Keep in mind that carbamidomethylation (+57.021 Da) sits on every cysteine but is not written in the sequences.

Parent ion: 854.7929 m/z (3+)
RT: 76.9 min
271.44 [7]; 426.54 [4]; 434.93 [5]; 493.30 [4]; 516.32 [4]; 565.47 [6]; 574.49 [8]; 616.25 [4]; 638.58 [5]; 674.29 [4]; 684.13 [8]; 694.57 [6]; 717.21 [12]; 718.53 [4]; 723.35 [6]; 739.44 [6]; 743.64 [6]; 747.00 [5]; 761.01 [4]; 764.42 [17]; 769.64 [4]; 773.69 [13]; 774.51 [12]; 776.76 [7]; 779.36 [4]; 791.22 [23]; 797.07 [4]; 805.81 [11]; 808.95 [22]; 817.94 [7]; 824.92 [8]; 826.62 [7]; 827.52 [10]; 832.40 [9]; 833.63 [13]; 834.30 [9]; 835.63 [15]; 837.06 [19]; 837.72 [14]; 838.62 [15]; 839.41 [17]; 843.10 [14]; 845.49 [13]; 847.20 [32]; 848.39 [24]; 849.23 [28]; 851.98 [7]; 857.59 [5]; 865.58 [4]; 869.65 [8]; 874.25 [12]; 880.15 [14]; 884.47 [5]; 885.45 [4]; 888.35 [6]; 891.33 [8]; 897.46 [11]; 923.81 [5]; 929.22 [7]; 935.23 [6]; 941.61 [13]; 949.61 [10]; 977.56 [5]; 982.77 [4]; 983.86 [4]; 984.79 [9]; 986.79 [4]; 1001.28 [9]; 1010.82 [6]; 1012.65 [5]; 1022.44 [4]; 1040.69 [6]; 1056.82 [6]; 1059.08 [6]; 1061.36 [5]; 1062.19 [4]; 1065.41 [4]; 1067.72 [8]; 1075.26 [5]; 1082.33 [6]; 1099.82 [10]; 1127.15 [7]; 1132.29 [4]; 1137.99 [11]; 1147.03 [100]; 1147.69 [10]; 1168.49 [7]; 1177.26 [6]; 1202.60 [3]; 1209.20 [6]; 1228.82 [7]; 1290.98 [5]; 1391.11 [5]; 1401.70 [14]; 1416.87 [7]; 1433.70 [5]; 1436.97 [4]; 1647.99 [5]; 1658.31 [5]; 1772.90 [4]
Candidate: NGVPIGTPTPLSWLFIYPEGIYK - 90%
Modified residues: none | Molecular formula: C125H184N26O32 | Theoretical neutral mass: 2561.3570 Da | Matched intensity: 26% | Bonds covered: 7 of 22
Interpreted peaks: 717.21 = b14++; 791.22 = b15++; 838.62 = b16-H2O++; 847.20 = b16++; 849.23 = prec-H2O+++; 869.65 = y7; 929.22 = b17++; 977.56 = b18++; 1127.15 = b21++; 1147.03 = y20++; 1433.70 = b14

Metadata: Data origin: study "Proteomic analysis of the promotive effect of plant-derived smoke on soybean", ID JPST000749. The sample: organism: Glycine max (soybean). Protease used: trypsin. The mass spectrometer was LTQ Orbitrap. Fragment tolerance: 0.5 m/z.